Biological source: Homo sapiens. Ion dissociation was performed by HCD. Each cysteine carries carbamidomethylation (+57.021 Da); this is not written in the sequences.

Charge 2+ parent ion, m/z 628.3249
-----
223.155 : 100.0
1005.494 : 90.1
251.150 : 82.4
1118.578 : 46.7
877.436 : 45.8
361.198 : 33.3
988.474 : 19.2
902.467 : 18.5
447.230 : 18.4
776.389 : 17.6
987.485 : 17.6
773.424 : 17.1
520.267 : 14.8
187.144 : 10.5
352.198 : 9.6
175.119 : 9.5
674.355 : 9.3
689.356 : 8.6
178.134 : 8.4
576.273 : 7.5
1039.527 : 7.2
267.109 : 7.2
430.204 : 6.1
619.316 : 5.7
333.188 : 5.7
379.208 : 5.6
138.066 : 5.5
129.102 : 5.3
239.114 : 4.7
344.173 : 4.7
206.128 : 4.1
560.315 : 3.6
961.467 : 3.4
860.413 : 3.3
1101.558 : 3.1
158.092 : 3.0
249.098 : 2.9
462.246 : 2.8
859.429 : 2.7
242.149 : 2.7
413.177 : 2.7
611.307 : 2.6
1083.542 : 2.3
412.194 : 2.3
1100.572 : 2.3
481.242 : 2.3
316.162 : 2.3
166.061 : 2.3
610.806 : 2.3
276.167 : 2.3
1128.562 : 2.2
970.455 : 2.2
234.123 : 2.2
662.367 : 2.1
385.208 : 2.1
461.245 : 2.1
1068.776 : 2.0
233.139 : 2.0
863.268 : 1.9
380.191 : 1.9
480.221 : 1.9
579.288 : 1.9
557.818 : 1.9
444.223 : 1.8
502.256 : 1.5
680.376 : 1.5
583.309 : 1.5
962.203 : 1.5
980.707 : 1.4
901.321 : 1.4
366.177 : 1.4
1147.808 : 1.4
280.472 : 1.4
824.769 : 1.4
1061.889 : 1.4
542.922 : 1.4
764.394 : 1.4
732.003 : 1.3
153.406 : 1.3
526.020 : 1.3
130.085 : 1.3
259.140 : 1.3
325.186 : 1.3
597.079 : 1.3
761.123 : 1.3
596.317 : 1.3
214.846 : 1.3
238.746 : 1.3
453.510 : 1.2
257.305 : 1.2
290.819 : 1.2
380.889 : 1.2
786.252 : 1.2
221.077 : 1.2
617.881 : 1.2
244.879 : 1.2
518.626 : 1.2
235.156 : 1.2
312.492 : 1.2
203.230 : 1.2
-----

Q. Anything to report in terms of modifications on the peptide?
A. No, none.

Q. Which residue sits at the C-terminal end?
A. Arginine, written R.

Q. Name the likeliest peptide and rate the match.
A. HLQTSLENGTR
Reliability: 0.99

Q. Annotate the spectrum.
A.
  223.155 a2
  1005.494 y9
  251.150 b2
  1118.578 y10
  877.436 y8
  361.198 b3-H2O
  988.474 y9-NH3
  447.230 y4
  776.389 y7
  987.485 y9-H2O
  175.119 y1
  689.356 y6
  576.273 y5
  430.204 y4-NH3
  619.316 parent-H2O(2+)
  333.188 y3
  379.208 b3
  860.413 y8-NH3
  1101.558 y10-NH3
  158.092 y1-NH3
  462.246 b4-H2O
  859.429 y8-H2O
  242.149 int. LQ
  1100.572 y10-H2O
  316.162 y3-NH3
  276.167 y2
  662.367 b6-H2O
  233.139 b2-H2O
  680.376 b6
  259.140 y2-NH3

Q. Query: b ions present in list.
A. b2, b3 and b6.